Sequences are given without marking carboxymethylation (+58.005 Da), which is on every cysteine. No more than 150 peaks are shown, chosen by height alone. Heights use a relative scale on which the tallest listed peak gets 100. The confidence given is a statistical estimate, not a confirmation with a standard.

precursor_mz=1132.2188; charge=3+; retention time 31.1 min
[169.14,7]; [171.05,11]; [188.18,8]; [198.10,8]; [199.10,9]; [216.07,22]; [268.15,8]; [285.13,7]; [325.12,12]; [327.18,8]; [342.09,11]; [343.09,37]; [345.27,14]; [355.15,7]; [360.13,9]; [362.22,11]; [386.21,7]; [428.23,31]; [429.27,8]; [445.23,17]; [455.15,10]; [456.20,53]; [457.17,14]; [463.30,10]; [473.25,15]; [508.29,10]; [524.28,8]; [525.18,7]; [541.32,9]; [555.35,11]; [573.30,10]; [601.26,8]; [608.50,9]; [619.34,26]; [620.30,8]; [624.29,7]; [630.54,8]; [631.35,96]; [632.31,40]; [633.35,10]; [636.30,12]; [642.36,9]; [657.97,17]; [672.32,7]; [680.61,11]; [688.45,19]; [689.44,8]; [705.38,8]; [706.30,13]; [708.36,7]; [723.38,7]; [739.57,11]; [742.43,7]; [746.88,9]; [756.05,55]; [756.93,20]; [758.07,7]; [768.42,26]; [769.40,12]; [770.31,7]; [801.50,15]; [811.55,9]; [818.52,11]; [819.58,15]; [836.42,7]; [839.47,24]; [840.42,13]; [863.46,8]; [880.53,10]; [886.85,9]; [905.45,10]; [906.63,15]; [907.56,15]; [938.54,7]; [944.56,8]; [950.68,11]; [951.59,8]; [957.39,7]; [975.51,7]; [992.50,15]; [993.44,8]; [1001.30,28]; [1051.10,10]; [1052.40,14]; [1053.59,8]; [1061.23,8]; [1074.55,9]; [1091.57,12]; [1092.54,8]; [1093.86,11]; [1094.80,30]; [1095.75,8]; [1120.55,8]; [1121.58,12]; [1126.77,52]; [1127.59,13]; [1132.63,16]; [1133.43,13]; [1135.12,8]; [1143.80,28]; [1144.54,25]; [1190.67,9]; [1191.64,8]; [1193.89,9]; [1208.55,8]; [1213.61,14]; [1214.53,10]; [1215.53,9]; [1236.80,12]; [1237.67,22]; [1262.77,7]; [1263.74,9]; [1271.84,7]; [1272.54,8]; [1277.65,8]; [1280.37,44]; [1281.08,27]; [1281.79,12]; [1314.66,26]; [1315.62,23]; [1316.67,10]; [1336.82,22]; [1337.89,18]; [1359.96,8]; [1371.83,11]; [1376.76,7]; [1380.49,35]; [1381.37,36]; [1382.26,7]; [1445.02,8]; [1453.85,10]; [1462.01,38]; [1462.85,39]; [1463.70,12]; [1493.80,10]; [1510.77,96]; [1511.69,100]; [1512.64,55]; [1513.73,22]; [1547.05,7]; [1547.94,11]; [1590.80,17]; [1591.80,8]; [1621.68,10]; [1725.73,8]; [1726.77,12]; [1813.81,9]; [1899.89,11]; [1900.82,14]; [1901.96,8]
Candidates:
1. QSSGLYSLSSVVSVTSSSQPVTCNVAHPATNTK | 0.99
Formula: C142H232N40O54S; Monoisotopic mass: 3393.6358 Da; Cleavages seen: 22 of 32; Order not fixed by the main ion series: Q1-S2, S10-V11, S13-V14, S18-Q19, P20-V21, C23-N24, P28-A29, N31-K33
Explained peaks:
  362.22 y3
  463.30 y4
  631.35 y6
  768.42 y7
  839.47 y8
  938.54 y9
  1213.61 y11
  1314.66 y12
  657.97 y12++
  1510.77 y14
  756.05 y14++
  863.46 y16++
  1899.89 y18
  950.68 y18++
  1001.30 y19++
  1143.80 y22++
  1236.80 y24++
  1280.37 y25++
  1336.82 y26++
  1380.49 y27++
  1462.01 y28++
  1547.05 y30++
  216.07 b2
  360.13 b4
  473.25 b5
  636.30 b6
  723.38 b7
  836.42 b8
  1208.55 b12
  198.10 b2-H2O
  199.10 b2-NH3
  285.13 b3-H2O
  343.09 b4-NH3
  456.20 b5-NH3
  619.34 b6-NH3
  705.38 b7-H2O
  706.30 b7-NH3
  905.45 b9-H2O
  1190.67 b12-H2O
  1277.65 b13-H2O
  1376.76 b14-H2O
  188.18 a2
  445.23 y4-H2O or a5
  1091.57 b11-H2O or b22++
  457.17 b5-NH3 M+1
  620.30 b6-NH3 M+1
  632.31 y6 M+1
  769.40 y7 M+1
  840.42 y8 M+1
  1214.53 y11 M+1
  1315.62 y12 M+1
  1511.69 y14 M+1
  1900.82 y18 M+1

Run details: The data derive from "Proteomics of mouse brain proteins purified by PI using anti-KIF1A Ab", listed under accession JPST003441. The analysed material came from Mus musculus. The study aims to identify proteins that interact with the motor protein KIF1A in mouse brain. Brain proteins were immunoprecipitated with an anti-KIF1A antibody on Protein G and the eluate analysed by LC-MS/MS; only one run is deposited and there is no control pull-down. The proteins were cleaved with trypsin. Mass spectrometer Orbitrap Fusion Lumos, fragmentation HCD. Fragment tolerance: 0.5 m/z.